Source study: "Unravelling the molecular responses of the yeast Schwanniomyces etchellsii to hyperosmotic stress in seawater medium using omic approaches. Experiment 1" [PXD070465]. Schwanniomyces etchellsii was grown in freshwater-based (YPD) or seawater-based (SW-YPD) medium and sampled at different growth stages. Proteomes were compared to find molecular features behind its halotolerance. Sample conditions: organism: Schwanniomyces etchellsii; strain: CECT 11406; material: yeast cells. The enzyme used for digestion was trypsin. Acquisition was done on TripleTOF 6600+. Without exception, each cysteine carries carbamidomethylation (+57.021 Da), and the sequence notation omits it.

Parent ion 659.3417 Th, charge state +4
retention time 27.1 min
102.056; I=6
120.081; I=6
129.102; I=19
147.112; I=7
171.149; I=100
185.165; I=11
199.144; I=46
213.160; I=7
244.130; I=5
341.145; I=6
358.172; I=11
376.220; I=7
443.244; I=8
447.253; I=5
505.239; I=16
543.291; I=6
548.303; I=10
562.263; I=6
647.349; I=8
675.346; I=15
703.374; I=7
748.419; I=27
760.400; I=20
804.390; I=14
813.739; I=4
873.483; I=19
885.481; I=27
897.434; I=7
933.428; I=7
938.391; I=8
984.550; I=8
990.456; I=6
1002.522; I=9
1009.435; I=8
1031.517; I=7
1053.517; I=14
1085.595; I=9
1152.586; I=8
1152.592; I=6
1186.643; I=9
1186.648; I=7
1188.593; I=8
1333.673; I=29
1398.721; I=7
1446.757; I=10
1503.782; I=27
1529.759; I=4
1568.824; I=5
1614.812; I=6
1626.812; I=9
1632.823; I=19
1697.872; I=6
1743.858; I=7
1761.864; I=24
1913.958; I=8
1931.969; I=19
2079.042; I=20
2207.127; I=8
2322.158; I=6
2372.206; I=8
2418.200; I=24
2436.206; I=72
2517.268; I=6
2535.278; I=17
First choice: VVNDKFGIEEGLM[+15.9949]TTVHSITATQK
Posterior probability: 99%
Calculated mass: 2633.3371 Da
Precursor error: +0.2 ppm
Matched intensity: 82%
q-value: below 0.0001
Neutral mass: 2633.338 Da
Order taken from the database: S18-I19, T22-Q23
Fragment annotation:
immonium E 102.056
immonium F 120.081
y1-H2O 129.102
y1 147.112
a2 171.149
b2 199.144
int DK 244.130
int NDK 358.172
y3 376.220
y8++ 443.244
y4 447.253
int NDKF 505.239
y5 548.303
b6 703.374
y7 748.419
b7 760.400
b8 873.483
y8 885.481
y9 984.550
b9 1002.522
y19-NH3++ 1031.517
y10 1085.595
y21-H2O++ 1152.586
y11 1186.643
b11 1188.593
y12 1333.673
y13 1446.757
y14 1503.782
y15-CH4SO 1568.824
y15-H2O 1614.812
y15 1632.823
y16-CH4SO 1697.872
y16-H2O 1743.858
y16 1761.864
y18-H2O 1913.958
y18 1931.969
y19 2079.042
y20 2207.127
y21 2322.158
y22-CH4SO 2372.206
y22-H2O 2418.200
y22 2436.206
y23-H2O 2517.268
y23 2535.278